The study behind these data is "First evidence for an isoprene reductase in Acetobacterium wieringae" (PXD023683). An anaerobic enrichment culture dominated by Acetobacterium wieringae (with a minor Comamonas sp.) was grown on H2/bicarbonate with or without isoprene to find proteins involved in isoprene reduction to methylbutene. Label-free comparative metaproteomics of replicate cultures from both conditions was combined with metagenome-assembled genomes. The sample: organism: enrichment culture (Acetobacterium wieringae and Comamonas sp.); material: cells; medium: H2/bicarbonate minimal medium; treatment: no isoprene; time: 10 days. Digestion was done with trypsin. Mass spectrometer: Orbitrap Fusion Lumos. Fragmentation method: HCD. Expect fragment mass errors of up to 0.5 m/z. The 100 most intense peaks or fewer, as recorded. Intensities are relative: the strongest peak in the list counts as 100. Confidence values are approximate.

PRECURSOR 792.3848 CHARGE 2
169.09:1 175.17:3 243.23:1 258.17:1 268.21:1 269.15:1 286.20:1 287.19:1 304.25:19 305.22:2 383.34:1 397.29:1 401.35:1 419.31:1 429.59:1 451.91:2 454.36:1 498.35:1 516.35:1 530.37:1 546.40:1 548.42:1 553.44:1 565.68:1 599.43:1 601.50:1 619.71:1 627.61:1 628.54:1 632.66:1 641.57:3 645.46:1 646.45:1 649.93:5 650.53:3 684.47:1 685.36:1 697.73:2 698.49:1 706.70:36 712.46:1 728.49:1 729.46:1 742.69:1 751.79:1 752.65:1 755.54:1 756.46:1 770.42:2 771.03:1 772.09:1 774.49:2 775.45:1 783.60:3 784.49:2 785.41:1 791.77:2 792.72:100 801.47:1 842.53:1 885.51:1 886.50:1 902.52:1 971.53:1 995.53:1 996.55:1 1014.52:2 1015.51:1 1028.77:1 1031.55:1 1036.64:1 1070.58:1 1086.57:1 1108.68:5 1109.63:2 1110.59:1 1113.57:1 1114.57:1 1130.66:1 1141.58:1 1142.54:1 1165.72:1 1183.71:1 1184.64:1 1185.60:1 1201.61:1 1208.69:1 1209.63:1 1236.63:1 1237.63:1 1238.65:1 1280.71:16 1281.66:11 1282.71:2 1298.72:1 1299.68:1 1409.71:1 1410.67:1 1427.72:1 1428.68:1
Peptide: GDLPAVETPREDER
ID confidence: 0.99
Molecular formula: C65H106N20O26
Precursor error: -2.3 ppm
Observed mass: 1582.755 Da
Interpreted peaks: 175.17 [y_1]; 304.25 [y_2]; 383.34 [b_4]; 419.31 [y_3]; 451.91 [y_7(2+)]; 649.93 [y_11(2+)]; 706.70 [y_12(2+)]; 801.47 [y_6]; 885.51 [y_7-NH3]; 886.50 [y_7-NH3 isotope]; 902.52 [y_7]; 1014.52 [y_8-NH3]; 1015.51 [y_8-NH3 isotope]; 1031.55 [y_8]; 1113.57 [y_9-NH3]; 1114.57 [y_9-NH3 isotope]; 1184.64 [y_10-NH3]; 1185.60 [y_10-NH3 isotope]; 1280.71 [b_12]; 1298.72 [y_11]; 1299.68 [y_11 isotope]; 1409.71 [b_13]; 1410.67 [b_13 isotope]